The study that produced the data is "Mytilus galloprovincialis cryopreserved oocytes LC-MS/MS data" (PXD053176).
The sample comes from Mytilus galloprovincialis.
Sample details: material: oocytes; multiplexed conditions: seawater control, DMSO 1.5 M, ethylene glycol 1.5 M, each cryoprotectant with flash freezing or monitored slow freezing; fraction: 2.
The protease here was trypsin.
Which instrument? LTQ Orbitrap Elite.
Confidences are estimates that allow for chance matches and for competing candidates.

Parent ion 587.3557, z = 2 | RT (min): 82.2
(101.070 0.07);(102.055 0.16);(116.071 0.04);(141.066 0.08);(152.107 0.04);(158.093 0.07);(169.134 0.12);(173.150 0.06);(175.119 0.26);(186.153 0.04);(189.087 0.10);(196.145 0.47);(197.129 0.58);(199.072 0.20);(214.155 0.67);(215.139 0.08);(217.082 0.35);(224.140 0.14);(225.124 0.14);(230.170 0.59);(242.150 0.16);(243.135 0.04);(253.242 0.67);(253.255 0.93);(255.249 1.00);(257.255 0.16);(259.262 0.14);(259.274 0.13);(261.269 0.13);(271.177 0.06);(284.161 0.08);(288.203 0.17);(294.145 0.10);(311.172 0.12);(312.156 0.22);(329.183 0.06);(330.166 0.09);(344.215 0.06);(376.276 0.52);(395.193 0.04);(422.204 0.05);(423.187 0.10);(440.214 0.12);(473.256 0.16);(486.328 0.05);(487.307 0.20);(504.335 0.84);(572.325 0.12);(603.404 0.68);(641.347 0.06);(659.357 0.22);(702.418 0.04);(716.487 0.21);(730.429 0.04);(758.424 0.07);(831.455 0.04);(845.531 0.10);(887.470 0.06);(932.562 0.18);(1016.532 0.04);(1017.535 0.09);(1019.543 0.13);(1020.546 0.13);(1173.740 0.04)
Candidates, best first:
* QLSEIVQK[+229.1629]: 99%
PTMs: a TMT 6/10/11-plex tag on K8
Calculated mass: 1172.6968 Da
Mass error: +0.1 ppm
Protein match: Vitellogenin (MGAL_10B083961, A0A8B6F3S5)
Residues: 1828-1835
Organism: Mytilus galloprovincialis
Neutral mass: 1172.697 Da
What each peak is:
ion	m/z
y1+	376.276
y2+	504.335
y3+	603.404
y4+	716.487
y5+	845.531
y6+	932.562
b2+	242.150
b3+	329.183
y2-NH3+	487.307
b2-H2O+	224.140
b2-NH3+	225.124
b3-H2O+	311.172
b3-NH3+	312.156
b4-H2O+	440.214
a1+	101.070
a2+	214.155
internal LSE	330.166
immonium E	102.055
cleaved tag	230.170